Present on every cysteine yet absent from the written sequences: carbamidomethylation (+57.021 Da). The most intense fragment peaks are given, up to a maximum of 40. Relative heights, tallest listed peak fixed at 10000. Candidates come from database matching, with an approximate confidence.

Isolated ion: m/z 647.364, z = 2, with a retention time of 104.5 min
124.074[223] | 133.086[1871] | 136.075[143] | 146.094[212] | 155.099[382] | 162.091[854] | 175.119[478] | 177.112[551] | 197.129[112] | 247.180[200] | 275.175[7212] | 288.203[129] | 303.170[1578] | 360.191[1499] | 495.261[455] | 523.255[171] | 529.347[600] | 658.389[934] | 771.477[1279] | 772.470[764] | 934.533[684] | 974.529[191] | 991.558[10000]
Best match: [+26.0157]-YLGYLEQLLR
Match probability: 0.80
Close rivals: another sequence or form (prob. 0.20)
Observed mass: 1292.713 Da
Peak assignments: 136.08 is Imm-Y | 162.09 is a1 | 175.12 is y1 | 275.18 is a2 | 288.20 is y2 | 303.17 is b2 | 360.19 is b3 | 495.26 is a4 | 523.26 is b4 | 529.35 is y4 | 658.39 is y5 | 771.48 is y6 | 934.53 is y7 | 974.53 is y8-NH3 | 991.56 is y8

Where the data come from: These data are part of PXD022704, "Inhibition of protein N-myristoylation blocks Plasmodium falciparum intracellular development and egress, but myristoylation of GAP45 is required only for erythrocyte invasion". The specimen is from Plasmodium falciparum 3D7. Recorded for this sample: strain: 3D7; material: schizont-stage parasites (saponin-lysed infected erythrocytes); treatment: vehicle (DMSO); time: 11 hours labelling, 34 to 45 hours post-invasion; medium: RPMI 1640 with Albumax II; extract: YnMyr-labelled proteins, neutravidin enriched. The digesting enzyme was trypsin. Instrument | Q Exactive.